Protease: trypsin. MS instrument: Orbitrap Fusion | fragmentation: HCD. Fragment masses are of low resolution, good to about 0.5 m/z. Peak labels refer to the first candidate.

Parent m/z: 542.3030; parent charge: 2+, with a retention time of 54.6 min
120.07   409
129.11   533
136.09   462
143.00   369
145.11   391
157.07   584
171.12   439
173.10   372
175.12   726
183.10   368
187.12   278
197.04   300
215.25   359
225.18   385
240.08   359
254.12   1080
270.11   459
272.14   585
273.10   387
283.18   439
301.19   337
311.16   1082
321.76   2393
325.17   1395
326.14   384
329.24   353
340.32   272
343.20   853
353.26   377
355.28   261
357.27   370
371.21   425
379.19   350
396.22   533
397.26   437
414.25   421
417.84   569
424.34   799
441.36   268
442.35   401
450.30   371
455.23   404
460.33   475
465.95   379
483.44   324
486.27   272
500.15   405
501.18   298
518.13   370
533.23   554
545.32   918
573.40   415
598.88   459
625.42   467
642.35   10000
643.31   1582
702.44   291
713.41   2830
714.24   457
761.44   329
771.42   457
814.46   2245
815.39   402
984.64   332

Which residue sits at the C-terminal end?
The residue is arginine (R).

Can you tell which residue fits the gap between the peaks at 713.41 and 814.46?
A residue mass of 101.05, that of threonine (T), matches the observed gap of 101.05.

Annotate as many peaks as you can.
642.35 y_5; 713.41 y_6; 321.76 y_5++; 814.46 y_7; 643.31 y_5 isotope; 545.32 y_4; 343.20 a_4; 424.34 b_5-H2O; 175.12 y_1; 157.07 b_2; 129.11 a_2; 625.42 y_5-NH3; 714.24 y_6 isotope; 371.21 b_4; 414.25 a_5; 815.39 y_7 isotope; 442.35 b_5; 353.26 b_4-H2O; 984.64 y_9

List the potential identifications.
- VGLTAPPC[+57.0215]LR | 0.99